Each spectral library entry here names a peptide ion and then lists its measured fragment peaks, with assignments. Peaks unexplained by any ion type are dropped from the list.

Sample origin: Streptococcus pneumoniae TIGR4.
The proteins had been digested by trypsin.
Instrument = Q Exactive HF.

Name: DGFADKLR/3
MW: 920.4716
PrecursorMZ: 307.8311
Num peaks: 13
84.081 13 K-NH3 immonium
86.097 8 L/I immonium
88.040 33 a1
120.081 100 F immonium
145.062 7 a2
175.120 25 y1
200.140 9 y3-NH3++
266.164 17 y4++
288.202 31 y2
301.683 29 y5++
416.298 49 y3
531.326 21 y4
602.357 17 y5
Conf.: 99%